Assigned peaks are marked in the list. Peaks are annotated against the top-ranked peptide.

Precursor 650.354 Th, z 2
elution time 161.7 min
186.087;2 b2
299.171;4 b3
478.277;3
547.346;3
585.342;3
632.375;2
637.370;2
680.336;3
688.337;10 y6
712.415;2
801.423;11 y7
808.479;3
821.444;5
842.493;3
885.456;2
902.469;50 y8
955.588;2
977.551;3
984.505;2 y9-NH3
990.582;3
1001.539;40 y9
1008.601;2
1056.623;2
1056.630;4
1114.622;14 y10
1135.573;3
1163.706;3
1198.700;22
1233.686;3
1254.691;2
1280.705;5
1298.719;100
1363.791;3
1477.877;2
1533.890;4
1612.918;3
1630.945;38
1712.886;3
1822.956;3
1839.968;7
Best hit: NALVTLNADVNR
Conf.: probable, 90%
Elemental formula: C54H94N18O19 | Theoretical neutral mass: 1298.6943 Da | Bonds covered: 5 of 11 | Order not shown by the fragments: N1-A2, N7-R12

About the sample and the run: The material is from Physcomitrium patens. Proteolytic enzyme: trypsin. Source instrument: LTQ Orbitrap Velos.